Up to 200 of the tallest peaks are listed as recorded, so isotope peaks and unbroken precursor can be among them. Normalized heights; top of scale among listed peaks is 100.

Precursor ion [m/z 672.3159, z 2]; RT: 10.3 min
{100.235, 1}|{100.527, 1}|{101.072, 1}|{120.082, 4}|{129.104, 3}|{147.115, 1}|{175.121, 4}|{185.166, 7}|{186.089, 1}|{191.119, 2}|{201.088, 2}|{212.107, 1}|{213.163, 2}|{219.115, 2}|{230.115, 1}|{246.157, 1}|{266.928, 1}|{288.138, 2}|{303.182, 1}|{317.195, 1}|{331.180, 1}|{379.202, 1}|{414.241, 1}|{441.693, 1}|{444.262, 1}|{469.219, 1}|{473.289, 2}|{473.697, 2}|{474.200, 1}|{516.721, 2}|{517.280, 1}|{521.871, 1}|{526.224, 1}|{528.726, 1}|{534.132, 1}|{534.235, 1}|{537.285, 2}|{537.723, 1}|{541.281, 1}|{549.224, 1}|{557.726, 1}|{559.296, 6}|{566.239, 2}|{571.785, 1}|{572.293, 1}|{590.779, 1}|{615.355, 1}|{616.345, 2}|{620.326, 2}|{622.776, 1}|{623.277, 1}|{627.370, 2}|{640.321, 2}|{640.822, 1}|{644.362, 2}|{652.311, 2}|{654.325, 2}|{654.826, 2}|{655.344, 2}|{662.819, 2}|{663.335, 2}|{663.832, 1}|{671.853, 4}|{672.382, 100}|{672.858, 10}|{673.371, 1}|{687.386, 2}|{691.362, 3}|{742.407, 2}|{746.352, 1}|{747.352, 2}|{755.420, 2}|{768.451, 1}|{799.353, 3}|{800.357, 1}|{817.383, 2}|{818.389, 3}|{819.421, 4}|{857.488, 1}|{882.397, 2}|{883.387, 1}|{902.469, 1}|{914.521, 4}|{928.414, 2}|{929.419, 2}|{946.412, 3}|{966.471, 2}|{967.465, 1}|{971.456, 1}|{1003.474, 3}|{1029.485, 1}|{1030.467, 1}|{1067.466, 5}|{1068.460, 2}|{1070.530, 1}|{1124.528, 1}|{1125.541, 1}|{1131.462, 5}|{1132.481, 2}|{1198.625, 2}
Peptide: VIGQM[Oxidation]M[Oxidation]DGYAAR [0.99]
Share of listed intensity explained: 18%
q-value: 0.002
Protein: Exo-alpha-sialidase (DEACI_2063, A0A8S0Y4R9)
Location: 255-266
Order not fixed by the main ion series: G8-Y9
What each peak is: Q immonium at 101.072, y1 at 175.121, a2 at 185.166, b2 at 213.163, y2 at 246.157, y3 at 317.195, y8-CH4SO 2+ at 441.693, y8 2+ at 473.697, y8 2+ iso1 at 474.200, y9-H2O 2+ at 528.726, y10-CH4SO 2+ at 534.235, y5 at 537.285, y9 2+ at 537.723, y10-NH3 2+ at 557.726, y10 2+ at 566.239, y11-CH4SO 2+ at 590.779, y11 2+ at 622.776, y11 2+ iso1 at 623.277, y6 at 652.311, y7 at 799.353, y7 iso1 at 800.357, y10-CH4SO at 1067.466, y10-CH4SO iso1 at 1068.460, y10 at 1131.462
Probably co-isolated: ETAQGGLAATPTAR (2+), giving y4 at 444.262, y6 at 616.345, y7 at 687.386, y9 at 857.488

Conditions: Species: Acididesulfobacillus acetoxydans. Sample details: strain: DSM 29876; material: cells; medium: anoxic basal medium with glycerol and yeast extract; time: mid-exponential phase; treatment: nitrate as electron acceptor (20 mM nitrate). Digestion of the proteins employed trypsin. The instrument in this experiment was Orbitrap Exploris 480; ions were fragmented by HCD.